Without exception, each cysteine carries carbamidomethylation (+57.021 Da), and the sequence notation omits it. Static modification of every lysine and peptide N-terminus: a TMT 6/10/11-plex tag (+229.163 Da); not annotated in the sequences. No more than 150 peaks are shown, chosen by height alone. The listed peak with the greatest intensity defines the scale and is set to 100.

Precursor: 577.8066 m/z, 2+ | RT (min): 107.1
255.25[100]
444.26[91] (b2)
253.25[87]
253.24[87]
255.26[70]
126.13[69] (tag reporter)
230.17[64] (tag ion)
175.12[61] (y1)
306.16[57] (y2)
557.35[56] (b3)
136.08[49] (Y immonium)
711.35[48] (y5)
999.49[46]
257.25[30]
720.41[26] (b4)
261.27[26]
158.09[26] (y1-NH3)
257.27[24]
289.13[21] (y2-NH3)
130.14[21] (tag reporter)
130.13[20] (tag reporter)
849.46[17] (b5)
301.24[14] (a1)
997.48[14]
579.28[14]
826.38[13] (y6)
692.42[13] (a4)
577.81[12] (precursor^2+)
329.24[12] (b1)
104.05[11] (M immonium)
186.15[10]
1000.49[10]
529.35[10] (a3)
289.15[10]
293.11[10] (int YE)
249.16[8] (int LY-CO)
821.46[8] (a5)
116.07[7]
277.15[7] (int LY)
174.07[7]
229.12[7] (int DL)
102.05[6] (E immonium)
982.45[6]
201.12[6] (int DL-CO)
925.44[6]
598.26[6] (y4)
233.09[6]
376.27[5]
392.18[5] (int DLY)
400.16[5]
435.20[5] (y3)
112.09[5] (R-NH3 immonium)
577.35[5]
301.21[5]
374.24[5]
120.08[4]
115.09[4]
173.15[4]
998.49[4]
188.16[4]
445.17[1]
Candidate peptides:
1) VDLYEMR | 0.99
Modifications: only the fixed ones; Chemical formula: C48[13C]4H84N11[15N]O15S; Monoisotopic mass: 1153.6004 Da; Error: -1.5 ppm; Share of listed intensity explained: 56%; Bond coverage: 6 of 6; From protein: Kynurenine 3-monooxygenase (KMO, A0A8B6GCU5); Location: 33-39; Protein's organism: Mytilus galloprovincialis; Precursor neutral mass: 1153.599 Da; Residues the ladder does not order: none

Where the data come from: The sample was prepared from Mytilus galloprovincialis. Sample conditions: material: oocytes; multiplexed conditions: seawater control, DMSO 1.5 M, ethylene glycol 1.5 M, each cryoprotectant with flash freezing or monitored slow freezing; fraction: 3. For digestion, trypsin was used. The instrument used was LTQ Orbitrap Elite.